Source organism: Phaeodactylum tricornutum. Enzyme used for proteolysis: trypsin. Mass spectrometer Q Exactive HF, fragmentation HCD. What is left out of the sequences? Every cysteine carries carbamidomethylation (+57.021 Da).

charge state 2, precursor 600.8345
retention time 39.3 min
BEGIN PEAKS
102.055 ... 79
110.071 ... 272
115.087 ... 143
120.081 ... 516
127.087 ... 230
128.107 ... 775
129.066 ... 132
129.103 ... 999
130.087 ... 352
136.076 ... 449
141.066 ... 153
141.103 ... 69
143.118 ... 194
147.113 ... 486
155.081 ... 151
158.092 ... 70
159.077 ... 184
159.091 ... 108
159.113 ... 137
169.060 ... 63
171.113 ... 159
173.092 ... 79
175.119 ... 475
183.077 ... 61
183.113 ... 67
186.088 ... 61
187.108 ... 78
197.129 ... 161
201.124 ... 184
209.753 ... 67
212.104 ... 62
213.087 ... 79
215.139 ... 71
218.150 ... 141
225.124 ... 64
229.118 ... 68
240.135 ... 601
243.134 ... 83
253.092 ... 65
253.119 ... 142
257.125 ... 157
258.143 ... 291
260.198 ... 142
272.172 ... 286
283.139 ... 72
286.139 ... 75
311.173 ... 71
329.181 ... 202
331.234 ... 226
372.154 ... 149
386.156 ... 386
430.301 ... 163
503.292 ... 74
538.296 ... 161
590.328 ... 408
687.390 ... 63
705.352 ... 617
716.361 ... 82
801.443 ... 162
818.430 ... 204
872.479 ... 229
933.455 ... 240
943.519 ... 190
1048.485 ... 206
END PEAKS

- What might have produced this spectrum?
  1. ASVAANAADVLAK (99%)

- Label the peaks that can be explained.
  129.103 [y1-18]; 130.087 [y1-17]; 141.066 [b2-18]; 147.113 [y1]; 159.077 [b2]; 201.124 [y2-17]; 218.150 [y2]; 240.135 [b3-18]; 257.125 [int AAN]; 258.143 [b3]; 286.139 [int ADV]; 311.173 [b4-18]; 329.181 [b4]; 331.234 [y3]; 372.154 [int NAAD]; 430.301 [y4]; 801.443 [y8]; 872.479 [y9]; 943.519 [y10]

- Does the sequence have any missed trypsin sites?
  No.

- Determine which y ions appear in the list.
  y1, y2, y3, y4, y8, y9 and y10.